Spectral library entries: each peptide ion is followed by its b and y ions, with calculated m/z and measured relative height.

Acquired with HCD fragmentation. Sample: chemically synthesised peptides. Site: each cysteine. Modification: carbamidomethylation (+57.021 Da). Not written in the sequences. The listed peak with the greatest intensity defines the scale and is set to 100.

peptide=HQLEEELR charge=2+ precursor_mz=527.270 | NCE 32
175.119 <15> [y1],
266.125 <46> [b2],
288.203 <34> [y2],
379.209 <5> [b3],
417.246 <8> [y3],
458.740 <2> [y7 2+],
508.251 <4> [b4],
546.288 <14> [y4],
637.294 <4> [b5],
675.331 <23> [y5],
766.337 <11> [b6],
788.415 <100> [y6],
879.421 <2> [b7],
916.473 <64> [y7]

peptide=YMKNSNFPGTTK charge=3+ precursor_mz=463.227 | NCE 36
147.113 <21> [y1],
212.107 <2> [b3 2+],
248.160 <29> [y2],
252.145 <25> [y5 2+],
295.111 <4> [b2],
349.208 <12> [y3],
406.230 <31> [y4],
503.282 <100> [y5],
520.237 <2> [b9 2+],
537.249 <7> [b4],
624.281 <7> [b5],
650.351 <11> [y6],
738.324 <11> [b6],
851.426 <2> [y8],
965.469 <7> [y9]

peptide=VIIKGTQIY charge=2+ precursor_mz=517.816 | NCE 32
182.081 <100> [y1],
213.160 <52> [b2],
295.165 <19> [y2],
326.244 <8> [b3],
370.737 <4> [b7 2+],
454.339 <4> [b4],
511.360 <4> [b5],
612.408 <11> [b6],
709.388 <13> [y6],
740.466 <86> [b7],
822.472 <45> [y7],
853.551 <14> [b8],
935.556 <6> [y8]

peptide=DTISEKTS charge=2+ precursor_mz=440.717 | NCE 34
106.050 <64> [y1],
207.098 <8> [y2],
217.082 <74> [b2],
276.137 <1> [y5 2+],
330.166 <7> [b3],
332.679 <5> [y6 2+],
335.193 <54> [y3],
417.198 <1> [b4],
464.235 <18> [y4],
551.267 <100> [y5],
664.351 <32> [y6],
765.399 <3> [y7],
775.383 <22> [b7]